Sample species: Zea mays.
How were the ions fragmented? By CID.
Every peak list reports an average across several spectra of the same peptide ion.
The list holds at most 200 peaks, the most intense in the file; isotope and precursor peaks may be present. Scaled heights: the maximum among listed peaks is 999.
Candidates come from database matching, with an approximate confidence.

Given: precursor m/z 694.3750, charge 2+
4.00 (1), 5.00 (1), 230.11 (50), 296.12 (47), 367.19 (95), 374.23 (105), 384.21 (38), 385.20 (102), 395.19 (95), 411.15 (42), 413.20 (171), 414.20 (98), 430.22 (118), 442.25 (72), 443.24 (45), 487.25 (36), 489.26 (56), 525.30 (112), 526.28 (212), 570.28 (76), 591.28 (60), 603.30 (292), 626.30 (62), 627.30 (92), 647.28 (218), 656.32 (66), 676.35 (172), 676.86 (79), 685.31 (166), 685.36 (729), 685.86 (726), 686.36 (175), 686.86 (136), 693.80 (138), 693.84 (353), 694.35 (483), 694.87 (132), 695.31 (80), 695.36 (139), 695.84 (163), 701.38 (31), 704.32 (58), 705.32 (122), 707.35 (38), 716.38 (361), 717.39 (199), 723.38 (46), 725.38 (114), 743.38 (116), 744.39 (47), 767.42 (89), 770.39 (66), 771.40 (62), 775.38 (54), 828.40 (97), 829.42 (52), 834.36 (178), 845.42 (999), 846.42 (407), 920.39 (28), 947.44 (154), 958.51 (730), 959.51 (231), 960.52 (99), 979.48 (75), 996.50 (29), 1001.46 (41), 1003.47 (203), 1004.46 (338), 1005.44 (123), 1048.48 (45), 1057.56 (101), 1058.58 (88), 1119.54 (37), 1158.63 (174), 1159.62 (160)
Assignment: QTTVIEINDVQK
Posterior probability: 99%
Molecular formula: C59H102N16O22 | Matched intensity: 58% | Bonds covered: 8 of 11 | Residues the ladder does not order: Q1-T2, V10-K12
Annotation: {"374.23": "y3", "489.26": "y4", "603.30": "y5", "716.38": "y6", "845.42": "y7", "958.51": "y8", "1057.56": "y9", "1158.63": "y10", "230.11": "b2", "430.22": "b4", "828.40": "y7-NH3", "413.20": "b4-NH3", "525.30": "b5-H2O", "526.28": "b5-NH3", "767.42": "b7-H2O", "996.50": "b9-H2O", "685.36": "parent-H2O^2", "443.24": "int(TVIE)", "414.20": "b4-NH3 13C", "685.86": "parent-H2O^2 13C", "686.36": "parent-H2O^2 13C2", "686.86": "parent-H2O^2 13C3", "717.39": "y6 13C", "829.42": "y7-NH3 13C", "846.42": "y7 13C", "959.51": "y8 13C", "960.52": "y8 13C2", "1058.58": "y9 13C", "1159.62": "y10 13C"}